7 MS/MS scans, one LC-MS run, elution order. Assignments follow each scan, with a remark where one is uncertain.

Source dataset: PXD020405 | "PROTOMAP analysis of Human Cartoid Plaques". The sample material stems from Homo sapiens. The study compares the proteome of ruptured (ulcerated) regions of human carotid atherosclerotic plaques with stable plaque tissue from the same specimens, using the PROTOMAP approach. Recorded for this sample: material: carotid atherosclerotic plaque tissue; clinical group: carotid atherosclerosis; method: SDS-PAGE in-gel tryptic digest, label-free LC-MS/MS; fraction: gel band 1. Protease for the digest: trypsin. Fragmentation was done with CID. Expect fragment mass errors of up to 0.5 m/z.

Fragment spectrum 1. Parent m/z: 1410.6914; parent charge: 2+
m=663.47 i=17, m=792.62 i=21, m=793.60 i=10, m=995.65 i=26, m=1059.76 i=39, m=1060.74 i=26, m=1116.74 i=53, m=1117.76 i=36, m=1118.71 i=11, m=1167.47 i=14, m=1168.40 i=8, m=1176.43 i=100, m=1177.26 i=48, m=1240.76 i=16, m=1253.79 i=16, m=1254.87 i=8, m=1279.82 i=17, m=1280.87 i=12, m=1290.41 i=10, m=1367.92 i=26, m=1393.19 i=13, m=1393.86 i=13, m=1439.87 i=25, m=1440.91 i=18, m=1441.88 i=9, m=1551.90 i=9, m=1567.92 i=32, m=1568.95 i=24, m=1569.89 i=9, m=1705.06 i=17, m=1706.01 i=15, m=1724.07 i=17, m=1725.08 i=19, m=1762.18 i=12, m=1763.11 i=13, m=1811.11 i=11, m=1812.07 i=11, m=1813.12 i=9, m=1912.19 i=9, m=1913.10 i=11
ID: LQVEPAVD(cam)TSGVQC(cam)YGPGIEGQGVFR
ID confidence: 0.55
Other candidates: LQVE(cam)PAVDTSGVQC(cam)YGPGIEGQGVFR (0.10)
Ion assignments for the first candidate:
m=663.47 i=17 <y6>, m=792.62 i=21 <y7>, m=793.60 i=10 <y7 M+1>, m=995.65 i=26 <unassigned>, m=1059.76 i=39 <y10>, m=1060.74 i=26 <y10 M+1>, m=1116.74 i=53 <y11>, m=1117.76 i=36 <y11 M+1>, m=1118.71 i=11 <unassigned>, m=1167.47 i=14 <y22-H2O++>, m=1168.40 i=8 <unassigned>, m=1176.43 i=100 <y22++>, m=1177.26 i=48 <unassigned>, m=1240.76 i=16 <y23++>, m=1253.79 i=16 <b12>, m=1254.87 i=8 <b12 M+1>, m=1279.82 i=17 <y12>, m=1280.87 i=12 <y12 M+1>, m=1290.41 i=10 <y24++>, m=1367.92 i=26 <unassigned>, m=1393.19 i=13 <unassigned>, m=1393.86 i=13 <unassigned>, m=1439.87 i=25 <y13>, m=1440.91 i=18 <y13 M+1>, m=1441.88 i=9 <unassigned>, m=1551.90 i=9 <unassigned>, m=1567.92 i=32 <y14>, m=1568.95 i=24 <y14 M+1>, m=1569.89 i=9 <unassigned>, m=1705.06 i=17 <b15>, m=1706.01 i=15 <unassigned>, m=1724.07 i=17 <y16>, m=1725.08 i=19 <y16 M+1>, m=1762.18 i=12 <unassigned>, m=1763.11 i=13 <unassigned>, m=1811.11 i=11 <y17>, m=1812.07 i=11 <y17 M+1>, m=1813.12 i=9 <unassigned>, m=1912.19 i=9 <y18>, m=1913.10 i=11 <y18 M+1>

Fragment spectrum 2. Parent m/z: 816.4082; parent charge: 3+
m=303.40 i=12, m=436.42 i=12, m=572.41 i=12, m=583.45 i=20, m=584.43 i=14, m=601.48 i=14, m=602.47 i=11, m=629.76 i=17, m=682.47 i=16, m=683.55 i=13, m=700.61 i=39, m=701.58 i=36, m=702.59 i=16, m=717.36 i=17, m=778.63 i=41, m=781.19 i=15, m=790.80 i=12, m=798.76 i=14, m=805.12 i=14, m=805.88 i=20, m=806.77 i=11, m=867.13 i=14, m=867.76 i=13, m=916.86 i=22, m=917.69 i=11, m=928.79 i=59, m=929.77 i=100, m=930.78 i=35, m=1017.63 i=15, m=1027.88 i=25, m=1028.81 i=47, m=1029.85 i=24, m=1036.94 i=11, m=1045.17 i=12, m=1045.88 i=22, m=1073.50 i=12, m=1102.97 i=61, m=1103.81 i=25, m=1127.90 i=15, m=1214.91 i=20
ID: DKDQEVLLQTFLD(cam)DASPGDKR
ID confidence: 0.15
Other candidates: DKDQEVLLQTFLDD(cam)ASPGDKR (0.15); DKDQEVLLQTFLDDASPGD(cam)KR (0.05)
Ion assignments for the first candidate:
m=303.40 i=12 <y2>, m=436.42 i=12 <unassigned>, m=572.41 i=12 <y5>, m=583.45 i=20 <unassigned>, m=584.43 i=14 <unassigned>, m=601.48 i=14 <unassigned>, m=602.47 i=11 <unassigned>, m=629.76 i=17 <unassigned>, m=682.47 i=16 <unassigned>, m=683.55 i=13 <unassigned>, m=700.61 i=39 <unassigned>, m=701.58 i=36 <unassigned>, m=702.59 i=16 <unassigned>, m=717.36 i=17 <unassigned>, m=778.63 i=41 <unassigned>, m=781.19 i=15 <unassigned>, m=790.80 i=12 <unassigned>, m=798.76 i=14 <unassigned>, m=805.12 i=14 <unassigned>, m=805.88 i=20 <unassigned>, m=806.77 i=11 <unassigned>, m=867.13 i=14 <y15++>, m=867.76 i=13 <unassigned>, m=916.86 i=22 <y16++>, m=917.69 i=11 <unassigned>, m=928.79 i=59 <unassigned>, m=929.77 i=100 <unassigned>, m=930.78 i=35 <unassigned>, m=1017.63 i=15 <y9>, m=1027.88 i=25 <unassigned>, m=1028.81 i=47 <unassigned>, m=1029.85 i=24 <unassigned>, m=1036.94 i=11 <unassigned>, m=1045.17 i=12 <y18++>, m=1045.88 i=22 <unassigned>, m=1073.50 i=12 <b19++>, m=1102.97 i=61 <y19++>, m=1103.81 i=25 <unassigned>, m=1127.90 i=15 <unassigned>, m=1214.91 i=20 <unassigned>

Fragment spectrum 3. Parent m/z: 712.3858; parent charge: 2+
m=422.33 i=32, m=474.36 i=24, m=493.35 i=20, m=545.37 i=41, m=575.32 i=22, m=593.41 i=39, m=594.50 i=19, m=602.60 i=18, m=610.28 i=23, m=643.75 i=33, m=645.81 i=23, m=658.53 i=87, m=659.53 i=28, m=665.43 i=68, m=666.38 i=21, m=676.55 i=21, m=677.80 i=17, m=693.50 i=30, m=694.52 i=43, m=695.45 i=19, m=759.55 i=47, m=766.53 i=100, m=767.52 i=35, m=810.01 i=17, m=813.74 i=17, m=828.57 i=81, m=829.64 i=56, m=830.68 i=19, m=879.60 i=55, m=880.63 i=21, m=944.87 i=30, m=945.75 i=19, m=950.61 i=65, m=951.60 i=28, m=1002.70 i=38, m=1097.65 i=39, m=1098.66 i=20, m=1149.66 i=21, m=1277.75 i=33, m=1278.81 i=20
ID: GGVLFAITD(cam)AFQK
ID confidence: 0.90
Ion assignments:
m=422.33 i=32 <y3>, m=474.36 i=24 <b5>, m=493.35 i=20 <y4>, m=545.37 i=41 <b6>, m=575.32 i=22 <unassigned>, m=593.41 i=39 <unassigned>, m=594.50 i=19 <unassigned>, m=602.60 i=18 <unassigned>, m=610.28 i=23 <unassigned>, m=643.75 i=33 <unassigned>, m=645.81 i=23 <unassigned>, m=658.53 i=87 <b7>, m=659.53 i=28 <b7 M+1>, m=665.43 i=68 <y5>, m=666.38 i=21 <y5 M+1>, m=676.55 i=21 <unassigned>, m=677.80 i=17 <unassigned>, m=693.50 i=30 <unassigned>, m=694.52 i=43 <unassigned>, m=695.45 i=19 <unassigned>, m=759.55 i=47 <b8>, m=766.53 i=100 <y6>, m=767.52 i=35 <y6 M+1>, m=810.01 i=17 <unassigned>, m=813.74 i=17 <unassigned>, m=828.57 i=81 <unassigned>, m=829.64 i=56 <unassigned>, m=830.68 i=19 <unassigned>, m=879.60 i=55 <y7>, m=880.63 i=21 <y7 M+1>, m=944.87 i=30 <unassigned>, m=945.75 i=19 <unassigned>, m=950.61 i=65 <y8>, m=951.60 i=28 <y8 M+1>, m=1002.70 i=38 <b10>, m=1097.65 i=39 <y9>, m=1098.66 i=20 <y9 M+1>, m=1149.66 i=21 <b11>, m=1277.75 i=33 <b12>, m=1278.81 i=20 <b12 M+1>

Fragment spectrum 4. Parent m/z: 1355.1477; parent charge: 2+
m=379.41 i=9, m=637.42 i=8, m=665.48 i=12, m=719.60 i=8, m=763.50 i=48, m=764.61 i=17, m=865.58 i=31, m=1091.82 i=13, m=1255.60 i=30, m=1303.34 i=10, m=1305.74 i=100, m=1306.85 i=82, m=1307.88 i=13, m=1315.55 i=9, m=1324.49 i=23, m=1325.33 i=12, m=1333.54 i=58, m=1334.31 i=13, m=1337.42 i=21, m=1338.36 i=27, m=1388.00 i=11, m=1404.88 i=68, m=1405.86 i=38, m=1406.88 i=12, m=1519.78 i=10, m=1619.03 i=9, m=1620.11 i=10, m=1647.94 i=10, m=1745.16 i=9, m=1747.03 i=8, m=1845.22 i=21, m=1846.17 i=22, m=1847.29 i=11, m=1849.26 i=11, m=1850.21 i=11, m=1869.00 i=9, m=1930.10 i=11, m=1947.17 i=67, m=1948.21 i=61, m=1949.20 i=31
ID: unknown

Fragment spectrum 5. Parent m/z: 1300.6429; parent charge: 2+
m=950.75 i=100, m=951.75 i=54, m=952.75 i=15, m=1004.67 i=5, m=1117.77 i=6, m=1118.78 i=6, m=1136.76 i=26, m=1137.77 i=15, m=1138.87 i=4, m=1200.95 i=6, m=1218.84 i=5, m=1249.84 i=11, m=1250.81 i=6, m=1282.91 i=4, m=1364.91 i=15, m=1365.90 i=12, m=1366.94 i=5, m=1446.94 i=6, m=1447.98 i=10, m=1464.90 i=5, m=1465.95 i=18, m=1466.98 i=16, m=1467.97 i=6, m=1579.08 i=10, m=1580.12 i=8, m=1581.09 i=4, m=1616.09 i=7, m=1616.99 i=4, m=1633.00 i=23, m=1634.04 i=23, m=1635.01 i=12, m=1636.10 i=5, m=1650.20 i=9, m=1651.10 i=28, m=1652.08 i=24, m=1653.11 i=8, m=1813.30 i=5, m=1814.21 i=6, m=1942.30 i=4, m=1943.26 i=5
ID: TVSGNTVEYALTDLE(cam)PATEYTLR
ID confidence: 0.40
Ion assignments:
m=950.75 i=100 <y8>, m=951.75 i=54 <unassigned>, m=952.75 i=15 <unassigned>, m=1004.67 i=5 <b10-H2O>, m=1117.77 i=6 <b11-H2O>, m=1118.78 i=6 <unassigned>, m=1136.76 i=26 <y9>, m=1137.77 i=15 <y9 M+1>, m=1138.87 i=4 <unassigned>, m=1200.95 i=6 <y21++>, m=1218.84 i=5 <b12-H2O>, m=1249.84 i=11 <y10>, m=1250.81 i=6 <y10 M+1>, m=1282.91 i=4 <unassigned>, m=1364.91 i=15 <y11>, m=1365.90 i=12 <y11 M+1>, m=1366.94 i=5 <unassigned>, m=1446.94 i=6 <b14-H2O>, m=1447.98 i=10 <y12-H2O or b14-NH3>, m=1464.90 i=5 <b14>, m=1465.95 i=18 <y12>, m=1466.98 i=16 <y12 M+1>, m=1467.97 i=6 <unassigned>, m=1579.08 i=10 <y13>, m=1580.12 i=8 <y13 M+1>, m=1581.09 i=4 <unassigned>, m=1616.09 i=7 <unassigned>, m=1616.99 i=4 <unassigned>, m=1633.00 i=23 <b15-H2O or y14-NH3>, m=1634.04 i=23 <unassigned>, m=1635.01 i=12 <unassigned>, m=1636.10 i=5 <unassigned>, m=1650.20 i=9 <y14>, m=1651.10 i=28 <b15>, m=1652.08 i=24 <b15 M+1>, m=1653.11 i=8 <unassigned>, m=1813.30 i=5 <unassigned>, m=1814.21 i=6 <unassigned>, m=1942.30 i=4 <y16>, m=1943.26 i=5 <y16 M+1>

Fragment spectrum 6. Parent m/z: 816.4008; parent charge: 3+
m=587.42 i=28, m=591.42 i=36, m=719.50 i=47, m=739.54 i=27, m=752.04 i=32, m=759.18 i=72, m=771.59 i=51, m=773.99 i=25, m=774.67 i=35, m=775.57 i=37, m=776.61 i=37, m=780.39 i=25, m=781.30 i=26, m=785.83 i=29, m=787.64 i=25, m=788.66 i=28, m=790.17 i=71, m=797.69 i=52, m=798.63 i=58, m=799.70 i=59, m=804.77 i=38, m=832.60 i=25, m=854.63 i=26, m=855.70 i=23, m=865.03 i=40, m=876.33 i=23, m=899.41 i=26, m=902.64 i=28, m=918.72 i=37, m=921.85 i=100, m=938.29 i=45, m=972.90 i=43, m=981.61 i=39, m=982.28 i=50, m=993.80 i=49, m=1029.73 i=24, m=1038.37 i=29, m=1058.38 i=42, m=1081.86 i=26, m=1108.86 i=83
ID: DVASLSSQLQDTQELLQEE(cam)TR
ID confidence: 0.45
Other candidates: DVASLSSQLQDTQELLQE(cam)ETR (0.25)
Ion assignments for the first candidate:
m=587.42 i=28 <unassigned>, m=591.42 i=36 <y4>, m=719.50 i=47 <y5>, m=739.54 i=27 <unassigned>, m=752.04 i=32 <b14++>, m=759.18 i=72 <unassigned>, m=771.59 i=51 <unassigned>, m=773.99 i=25 <y12++>, m=774.67 i=35 <unassigned>, m=775.57 i=37 <unassigned>, m=776.61 i=37 <unassigned>, m=780.39 i=25 <unassigned>, m=781.30 i=26 <unassigned>, m=785.83 i=29 <unassigned>, m=787.64 i=25 <unassigned>, m=788.66 i=28 <unassigned>, m=790.17 i=71 <unassigned>, m=797.69 i=52 <unassigned>, m=798.63 i=58 <unassigned>, m=799.70 i=59 <unassigned>, m=804.77 i=38 <unassigned>, m=832.60 i=25 <y6>, m=854.63 i=26 <unassigned>, m=855.70 i=23 <unassigned>, m=865.03 i=40 <b16++>, m=876.33 i=23 <unassigned>, m=899.41 i=26 <unassigned>, m=902.64 i=28 <unassigned>, m=918.72 i=37 <unassigned>, m=921.85 i=100 <unassigned>, m=938.29 i=45 <y15++>, m=972.90 i=43 <unassigned>, m=981.61 i=39 <y16++>, m=982.28 i=50 <unassigned>, m=993.80 i=49 <b18++>, m=1029.73 i=24 <unassigned>, m=1038.37 i=29 <y17++>, m=1058.38 i=42 <unassigned>, m=1081.86 i=26 <y18++>, m=1108.86 i=83 <unassigned>

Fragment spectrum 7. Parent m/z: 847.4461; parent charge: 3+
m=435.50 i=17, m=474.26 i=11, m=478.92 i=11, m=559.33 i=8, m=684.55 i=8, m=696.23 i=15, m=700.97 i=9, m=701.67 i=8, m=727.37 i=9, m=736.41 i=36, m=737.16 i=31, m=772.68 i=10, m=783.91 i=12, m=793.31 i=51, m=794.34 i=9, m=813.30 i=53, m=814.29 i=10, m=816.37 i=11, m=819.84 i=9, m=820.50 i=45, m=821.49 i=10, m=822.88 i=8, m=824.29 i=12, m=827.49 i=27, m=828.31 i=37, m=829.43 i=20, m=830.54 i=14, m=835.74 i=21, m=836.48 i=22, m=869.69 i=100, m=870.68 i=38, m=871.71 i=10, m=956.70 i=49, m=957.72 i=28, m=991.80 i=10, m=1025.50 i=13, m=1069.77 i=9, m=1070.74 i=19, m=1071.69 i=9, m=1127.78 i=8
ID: VTASDPLD(cam)TLGSEGALSPGGVASLLR
ID confidence: 0.20
Other candidates: VTASD(cam)PLDTLGSEGALSPGGVASLLR (0.05); VTASDPLDTLGSE(cam)GALSPGGVASLLR (0.05); (cam)-VTASDPLDTLGSEGALSPGGVASLLR (0.05)
Ion assignments for the first candidate:
m=435.50 i=17 <y9++>, m=474.26 i=11 <b5>, m=478.92 i=11 <y10++>, m=559.33 i=8 <y5>, m=684.55 i=8 <b7>, m=696.23 i=15 <unassigned>, m=700.97 i=9 <b14++>, m=701.67 i=8 <unassigned>, m=727.37 i=9 <unassigned>, m=736.41 i=36 <unassigned>, m=737.16 i=31 <unassigned>, m=772.68 i=10 <y8>, m=783.91 i=12 <unassigned>, m=793.31 i=51 <b16++>, m=794.34 i=9 <unassigned>, m=813.30 i=53 <unassigned>, m=814.29 i=10 <unassigned>, m=816.37 i=11 <unassigned>, m=819.84 i=9 <unassigned>, m=820.50 i=45 <unassigned>, m=821.49 i=10 <unassigned>, m=822.88 i=8 <unassigned>, m=824.29 i=12 <unassigned>, m=827.49 i=27 <b17-H2O++>, m=828.31 i=37 <unassigned>, m=829.43 i=20 <unassigned>, m=830.54 i=14 <unassigned>, m=835.74 i=21 <unassigned>, m=836.48 i=22 <b17++>, m=869.69 i=100 <y9>, m=870.68 i=38 <y9 M+1>, m=871.71 i=10 <unassigned>, m=956.70 i=49 <y10>, m=957.72 i=28 <unassigned>, m=991.80 i=10 <b21++>, m=1025.50 i=13 <unassigned>, m=1069.77 i=9 <y11>, m=1070.74 i=19 <b10 or b23++>, m=1071.69 i=9 <unassigned>, m=1127.78 i=8 <b11>